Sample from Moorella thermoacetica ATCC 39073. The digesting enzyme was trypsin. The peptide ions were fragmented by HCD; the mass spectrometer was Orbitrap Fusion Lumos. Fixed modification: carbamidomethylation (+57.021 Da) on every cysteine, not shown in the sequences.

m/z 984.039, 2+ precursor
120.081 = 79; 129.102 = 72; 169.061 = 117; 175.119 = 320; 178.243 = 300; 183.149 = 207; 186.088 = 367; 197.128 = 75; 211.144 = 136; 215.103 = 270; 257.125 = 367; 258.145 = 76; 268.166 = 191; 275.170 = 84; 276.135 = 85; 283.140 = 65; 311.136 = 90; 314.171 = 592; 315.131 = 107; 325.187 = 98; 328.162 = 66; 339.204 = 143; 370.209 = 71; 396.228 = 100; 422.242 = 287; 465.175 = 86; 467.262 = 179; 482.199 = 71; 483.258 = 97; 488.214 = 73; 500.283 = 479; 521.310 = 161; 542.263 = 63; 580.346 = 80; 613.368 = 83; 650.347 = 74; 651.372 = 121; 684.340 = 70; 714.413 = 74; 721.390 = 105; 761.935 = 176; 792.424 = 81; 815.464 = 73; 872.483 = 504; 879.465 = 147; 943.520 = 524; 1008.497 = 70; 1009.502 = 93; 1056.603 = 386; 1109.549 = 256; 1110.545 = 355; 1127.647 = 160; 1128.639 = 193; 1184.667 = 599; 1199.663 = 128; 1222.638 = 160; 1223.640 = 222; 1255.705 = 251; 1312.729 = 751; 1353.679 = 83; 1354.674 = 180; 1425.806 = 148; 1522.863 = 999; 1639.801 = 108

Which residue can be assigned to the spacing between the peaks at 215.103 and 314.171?
The residue matching the gap of 99.068 is valine (V), residue mass 99.068.

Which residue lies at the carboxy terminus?
Arginine (R)

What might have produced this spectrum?
1. VDVMPLGAGALAGTTLPIDR (confident)

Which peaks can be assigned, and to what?
y1 175.12, y4 500.28, y5 613.37, y6 714.41, y7 815.46, y8 872.48, y9 943.52, y10 1056.60, y11 1127.65, y12 1184.67, y13 1255.71, y14 1312.73, y15 1425.81, y16 1522.86, y16²⁺ 761.94, b2 215.10, b3 314.17, b5 542.26, y4-NH3 483.26, PL-CO internal 183.15, PL internal 211.14, PLG internal 268.17, PLGA internal 339.20, PLGAGA internal 467.26
Looks chimeric with: GQAAGDLMITESAAEVFQK (2+), giving b2 186.09, b3 257.13, y2 275.17, b4 328.16, y3 422.24, y4 521.31, y5 650.35, y6 721.39, y7 792.42, y9 1008.50, y10 1109.55, y11 1222.64, y12 1353.68